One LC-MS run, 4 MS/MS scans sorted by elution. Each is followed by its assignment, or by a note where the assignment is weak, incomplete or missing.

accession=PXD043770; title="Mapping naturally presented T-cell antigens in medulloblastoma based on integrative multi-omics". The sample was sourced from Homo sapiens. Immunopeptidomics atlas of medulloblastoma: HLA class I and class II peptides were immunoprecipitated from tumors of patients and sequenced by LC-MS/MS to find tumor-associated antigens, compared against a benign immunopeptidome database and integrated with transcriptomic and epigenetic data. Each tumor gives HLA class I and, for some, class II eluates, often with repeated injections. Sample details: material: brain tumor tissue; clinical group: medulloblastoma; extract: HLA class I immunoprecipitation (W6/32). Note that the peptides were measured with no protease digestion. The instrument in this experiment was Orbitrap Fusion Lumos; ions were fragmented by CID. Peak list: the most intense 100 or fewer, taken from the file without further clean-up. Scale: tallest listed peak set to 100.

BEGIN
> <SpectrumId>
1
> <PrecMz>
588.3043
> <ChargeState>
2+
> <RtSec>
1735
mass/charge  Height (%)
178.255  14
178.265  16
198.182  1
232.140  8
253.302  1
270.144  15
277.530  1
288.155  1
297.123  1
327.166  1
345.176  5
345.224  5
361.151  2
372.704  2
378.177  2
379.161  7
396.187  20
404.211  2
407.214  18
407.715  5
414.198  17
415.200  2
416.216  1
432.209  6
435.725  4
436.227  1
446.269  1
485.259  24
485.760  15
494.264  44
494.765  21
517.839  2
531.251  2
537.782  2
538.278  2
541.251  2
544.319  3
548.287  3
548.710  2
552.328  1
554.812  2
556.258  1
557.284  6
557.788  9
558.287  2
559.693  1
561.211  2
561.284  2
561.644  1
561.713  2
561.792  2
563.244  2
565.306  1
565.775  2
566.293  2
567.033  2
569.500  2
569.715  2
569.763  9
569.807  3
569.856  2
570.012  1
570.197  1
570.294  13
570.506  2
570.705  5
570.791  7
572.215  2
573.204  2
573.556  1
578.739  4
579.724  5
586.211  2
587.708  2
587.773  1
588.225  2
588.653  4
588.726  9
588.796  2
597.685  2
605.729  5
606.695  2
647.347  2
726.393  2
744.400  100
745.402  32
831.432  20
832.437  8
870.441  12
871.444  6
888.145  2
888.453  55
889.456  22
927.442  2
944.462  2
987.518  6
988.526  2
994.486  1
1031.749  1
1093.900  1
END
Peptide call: TSVGSPSNTIGR
ID confidence: high, 99%
PTMs: none | Share of listed intensity explained: 69% | Bonds covered: 9 of 11 | Observed mass: 1174.594 Da | Order not shown by the fragments: S7-N8, G11-R12
Annotation: y7 744.400, y9 888.453, y10++ 494.264, y7 13C 745.402, y10-H2O++ 485.259, y9 13C 889.456, y10++ 13C 494.765, y8 831.432, y8-H2O++ 407.214, b5-H2O 414.198, b3-H2O 270.144, y10-H2O++ 13C 485.760, y9-H2O 870.441, y2 232.140, y8 13C 832.437, b5 432.209, y9-H2O 13C 871.444, y10 987.518, y8-H2O++ 13C 407.715, b4 345.176, y3 345.224, y9-H2O++ 435.725, y6 647.347, y10 13C 988.526, b5-H2O 13C 415.200, y11++ 537.782, b10 944.462, y7-H2O 726.393, y7++ 372.704, a5 404.211, b10-NH3 927.442, y4 446.269, b4-H2O 327.166, y9-H2O++ 13C 436.227, y8++ 416.216, b3 288.155

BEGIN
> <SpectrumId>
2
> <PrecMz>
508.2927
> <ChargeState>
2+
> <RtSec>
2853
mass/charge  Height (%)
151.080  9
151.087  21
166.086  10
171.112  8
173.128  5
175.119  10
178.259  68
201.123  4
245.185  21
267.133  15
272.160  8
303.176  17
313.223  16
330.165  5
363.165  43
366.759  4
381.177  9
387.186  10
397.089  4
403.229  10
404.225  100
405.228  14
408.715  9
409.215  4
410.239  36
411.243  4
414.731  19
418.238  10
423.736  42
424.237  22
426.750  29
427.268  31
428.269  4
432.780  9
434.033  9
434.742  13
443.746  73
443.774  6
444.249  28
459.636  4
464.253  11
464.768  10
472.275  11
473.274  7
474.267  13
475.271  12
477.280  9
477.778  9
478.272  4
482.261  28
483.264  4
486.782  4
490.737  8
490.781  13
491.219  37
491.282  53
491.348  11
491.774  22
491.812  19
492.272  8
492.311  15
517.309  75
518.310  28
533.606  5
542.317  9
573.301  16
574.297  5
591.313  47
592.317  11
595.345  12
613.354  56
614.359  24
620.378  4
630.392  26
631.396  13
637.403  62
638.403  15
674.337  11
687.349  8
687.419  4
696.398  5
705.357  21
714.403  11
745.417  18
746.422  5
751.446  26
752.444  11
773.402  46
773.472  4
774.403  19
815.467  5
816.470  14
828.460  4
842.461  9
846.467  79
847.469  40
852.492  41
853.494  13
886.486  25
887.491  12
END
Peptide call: SIELVAVER
ID confidence: fairly high, 90%
PTMs: none | Share of listed intensity explained: 8% | Bonds covered: 5 of 8 | Observed mass: 1014.571 Da | Order not shown by the fragments: S1-I2, L4-V5, V7-E8
Annotation: b6 613.354, b6 13C 614.359, y4 474.267, b6-H2O 595.345, y1 175.119, y3 403.229, b5 542.317, b3 330.165, y7 815.467, a2 173.128, b2 201.123
Looks chimeric with: AVTDILTQR (2+), giving b2 171.112, b3 272.160, y2 303.176, b4 387.186, y3 404.225, y4 517.309, y5 630.392, b7 714.403, y6 745.417, b8 842.461, y7 846.467

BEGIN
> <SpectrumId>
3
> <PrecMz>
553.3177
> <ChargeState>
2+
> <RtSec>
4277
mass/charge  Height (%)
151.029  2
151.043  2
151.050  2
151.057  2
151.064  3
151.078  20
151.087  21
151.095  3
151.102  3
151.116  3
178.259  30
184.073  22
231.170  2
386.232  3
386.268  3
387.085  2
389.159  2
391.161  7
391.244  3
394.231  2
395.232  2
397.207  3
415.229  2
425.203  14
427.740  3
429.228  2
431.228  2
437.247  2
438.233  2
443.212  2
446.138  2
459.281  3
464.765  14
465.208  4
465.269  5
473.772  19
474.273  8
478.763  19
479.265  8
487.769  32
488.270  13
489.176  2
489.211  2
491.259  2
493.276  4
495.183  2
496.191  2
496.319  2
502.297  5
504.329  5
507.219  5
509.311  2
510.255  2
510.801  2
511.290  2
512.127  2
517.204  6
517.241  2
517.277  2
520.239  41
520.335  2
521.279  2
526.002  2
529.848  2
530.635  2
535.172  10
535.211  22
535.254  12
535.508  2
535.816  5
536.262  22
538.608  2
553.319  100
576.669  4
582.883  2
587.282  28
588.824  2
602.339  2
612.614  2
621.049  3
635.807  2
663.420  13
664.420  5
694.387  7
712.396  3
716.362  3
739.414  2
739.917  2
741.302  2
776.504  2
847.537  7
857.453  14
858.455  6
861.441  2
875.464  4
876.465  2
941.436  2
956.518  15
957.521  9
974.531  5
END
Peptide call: EEALLRYVL
ID confidence: high, 99%
PTMs: none | Share of listed intensity explained: 40% | Bonds covered: 6 of 8 | Observed mass: 1104.621 Da | Order not shown by the fragments: L5-R6
Annotation: precursor++ 553.319, b8++ 487.769, b8-H2O++ 478.763, b8-H2O 956.518, b4-H2O 425.203, b7-H2O 857.453, y5 663.420, b8++ 13C 488.270, b8-H2O 13C 957.521, b8-H2O++ 13C 479.265, y7 847.537, b6-H2O 694.387, b7-H2O 13C 858.455, b8 974.531, y5 13C 664.420, b7 875.464, b6 712.396, b7-H2O++ 429.228, b7 13C 876.465, y2 231.170, y6 776.504, b7++ 438.233, b4 443.212, y3 394.231

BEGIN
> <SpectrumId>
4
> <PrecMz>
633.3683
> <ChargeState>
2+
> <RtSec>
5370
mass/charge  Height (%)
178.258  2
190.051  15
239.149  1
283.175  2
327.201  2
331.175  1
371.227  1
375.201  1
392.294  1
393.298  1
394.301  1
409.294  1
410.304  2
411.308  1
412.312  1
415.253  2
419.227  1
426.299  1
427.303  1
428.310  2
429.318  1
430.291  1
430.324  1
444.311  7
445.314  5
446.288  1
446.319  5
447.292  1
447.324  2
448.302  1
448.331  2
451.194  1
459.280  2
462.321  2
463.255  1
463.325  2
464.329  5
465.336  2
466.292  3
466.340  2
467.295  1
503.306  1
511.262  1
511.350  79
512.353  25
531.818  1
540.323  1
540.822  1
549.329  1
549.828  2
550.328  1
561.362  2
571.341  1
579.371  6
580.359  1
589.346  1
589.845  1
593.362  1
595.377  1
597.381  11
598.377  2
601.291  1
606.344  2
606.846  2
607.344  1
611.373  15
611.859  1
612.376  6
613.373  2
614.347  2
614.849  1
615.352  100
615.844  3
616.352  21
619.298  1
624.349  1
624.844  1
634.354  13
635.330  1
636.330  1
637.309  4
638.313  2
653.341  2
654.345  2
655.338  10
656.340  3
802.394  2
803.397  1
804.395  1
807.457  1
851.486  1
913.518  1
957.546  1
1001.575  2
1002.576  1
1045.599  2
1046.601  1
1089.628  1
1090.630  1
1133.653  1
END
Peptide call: unidentified
Observed mass: 1264.722 Da